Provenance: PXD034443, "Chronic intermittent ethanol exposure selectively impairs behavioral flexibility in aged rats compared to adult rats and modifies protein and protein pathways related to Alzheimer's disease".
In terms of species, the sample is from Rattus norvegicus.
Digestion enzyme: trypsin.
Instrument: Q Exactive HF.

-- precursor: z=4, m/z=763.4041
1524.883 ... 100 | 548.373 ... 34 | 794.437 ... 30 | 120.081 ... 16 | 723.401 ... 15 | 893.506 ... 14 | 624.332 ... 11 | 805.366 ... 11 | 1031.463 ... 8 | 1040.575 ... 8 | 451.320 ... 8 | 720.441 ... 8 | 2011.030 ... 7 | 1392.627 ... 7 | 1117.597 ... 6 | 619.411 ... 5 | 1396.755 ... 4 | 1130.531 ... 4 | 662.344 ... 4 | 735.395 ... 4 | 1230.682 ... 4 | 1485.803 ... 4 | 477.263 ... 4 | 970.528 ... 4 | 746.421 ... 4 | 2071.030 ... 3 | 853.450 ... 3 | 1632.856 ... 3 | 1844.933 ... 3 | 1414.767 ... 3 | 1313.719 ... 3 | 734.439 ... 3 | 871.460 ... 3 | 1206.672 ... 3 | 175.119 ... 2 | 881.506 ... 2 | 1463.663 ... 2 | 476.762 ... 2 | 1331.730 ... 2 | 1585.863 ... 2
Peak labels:
mz,ion
451.320,y1
548.373,y2
619.411,y3
734.439,y4
881.506,y5
1206.672,y8
2011.030,y15
477.263,b2
624.332,b3
723.401,b4
794.437,b5
893.506,b6
1040.575,b7
1844.933,b14
2071.030,b16
120.081,imm(F)
Top candidate: (tmtpro)-GDFVAVFPPMIHNDPEVFDAPK(tmtpro), secure
Mods: a TMTpro tag on the N-terminus and a TMTpro tag on K22; Chemical formula: C130[13C]14H214N28[15N]4O38S; Calculated monoisotopic mass: 3049.5869 Da; Intensity explained: 46%; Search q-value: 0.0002; Taxon: Rattus norvegicus; Stretches of unproven order: G1-D2, P8-D14, P15-E16